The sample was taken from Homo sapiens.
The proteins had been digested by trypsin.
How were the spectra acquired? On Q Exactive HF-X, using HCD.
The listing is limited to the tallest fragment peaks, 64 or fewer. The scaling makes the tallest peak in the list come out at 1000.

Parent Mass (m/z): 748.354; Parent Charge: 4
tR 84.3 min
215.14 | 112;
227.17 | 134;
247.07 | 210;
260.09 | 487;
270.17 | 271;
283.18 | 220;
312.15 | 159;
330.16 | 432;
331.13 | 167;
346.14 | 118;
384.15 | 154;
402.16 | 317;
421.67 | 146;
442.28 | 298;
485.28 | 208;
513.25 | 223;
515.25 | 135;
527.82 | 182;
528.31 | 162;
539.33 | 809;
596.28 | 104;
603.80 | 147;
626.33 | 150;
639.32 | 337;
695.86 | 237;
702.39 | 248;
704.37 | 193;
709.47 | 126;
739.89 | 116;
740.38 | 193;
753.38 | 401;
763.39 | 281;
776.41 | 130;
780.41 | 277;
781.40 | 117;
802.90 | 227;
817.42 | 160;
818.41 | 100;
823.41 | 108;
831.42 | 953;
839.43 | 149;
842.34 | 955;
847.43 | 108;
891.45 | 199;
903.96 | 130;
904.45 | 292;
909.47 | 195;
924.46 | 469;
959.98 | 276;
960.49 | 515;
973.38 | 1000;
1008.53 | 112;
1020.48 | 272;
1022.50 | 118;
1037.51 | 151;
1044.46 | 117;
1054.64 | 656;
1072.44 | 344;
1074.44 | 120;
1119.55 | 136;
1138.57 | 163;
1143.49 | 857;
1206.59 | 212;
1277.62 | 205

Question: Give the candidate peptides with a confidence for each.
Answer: [Gln->pyro-Glu]-QQRAEMDMVAWGVDLASVEQHINSHR - 0.99

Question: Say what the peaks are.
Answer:
  247.07 int. MD
  346.14 int. DMV
  421.67 b7++
  513.25 y4
  596.28 b5
  603.80 y10++
  626.33 y5
  639.32 y11++
  695.86 y12++
  753.38 y13++
  763.39 y6
  802.90 y14++
  831.42 y15++
  842.34 b7
  891.45 y7
  924.46 y16++
  959.98 y17++
  960.49 y17++ 13C
  973.38 b8
  1020.48 y8
  1044.46 a9
  1072.44 b9
  1119.55 y9
  1143.49 b10
  1206.59 y10
  1277.62 y11

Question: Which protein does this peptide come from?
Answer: Desmoplakin (DSP, P15924), residues 197 to 222.

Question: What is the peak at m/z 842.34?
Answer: Peak m/z 842.34 -> b7: the first 7 residues (QQRAEMD), charge 1+.

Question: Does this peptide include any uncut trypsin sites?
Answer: 1, namely after R3.